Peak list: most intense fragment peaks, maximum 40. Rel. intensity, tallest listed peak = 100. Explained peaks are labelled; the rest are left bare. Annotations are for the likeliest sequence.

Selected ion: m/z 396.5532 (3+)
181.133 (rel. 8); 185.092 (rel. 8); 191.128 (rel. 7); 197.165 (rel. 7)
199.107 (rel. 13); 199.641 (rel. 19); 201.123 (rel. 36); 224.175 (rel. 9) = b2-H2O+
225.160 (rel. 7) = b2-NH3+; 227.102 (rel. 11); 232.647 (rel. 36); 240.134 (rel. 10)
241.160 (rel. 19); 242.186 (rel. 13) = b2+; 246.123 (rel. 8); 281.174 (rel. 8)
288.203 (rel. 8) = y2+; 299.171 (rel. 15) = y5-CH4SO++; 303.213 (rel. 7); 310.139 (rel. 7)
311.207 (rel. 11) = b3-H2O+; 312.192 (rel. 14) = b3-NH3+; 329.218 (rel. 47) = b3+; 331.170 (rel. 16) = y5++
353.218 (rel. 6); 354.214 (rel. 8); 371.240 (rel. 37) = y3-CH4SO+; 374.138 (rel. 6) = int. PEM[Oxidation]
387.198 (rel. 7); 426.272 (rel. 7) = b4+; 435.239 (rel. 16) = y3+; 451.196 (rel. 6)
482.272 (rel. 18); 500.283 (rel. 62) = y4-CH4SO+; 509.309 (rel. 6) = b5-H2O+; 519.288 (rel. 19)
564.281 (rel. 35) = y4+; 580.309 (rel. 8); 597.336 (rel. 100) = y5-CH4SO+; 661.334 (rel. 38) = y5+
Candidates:
  KLSPTPEM[Oxidation]IR (99%)
Elemental formula: C51H90N14O16S; Calculated mass: 1186.6380 Da; Mass error: -0.2 ppm; From protein: P840 reaction center 17 kDa protein (pscD, Q8KEP5); Residues: 59-68; Organism: Chlorobaculum tepidum; Order taken from the database: K1-L2, I9-R10

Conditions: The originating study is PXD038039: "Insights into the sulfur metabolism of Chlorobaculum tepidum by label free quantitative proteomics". The sample was taken from Chlorobaculum tepidum TLS. Proteolytic enzyme: trypsin. Fragmented using HCD.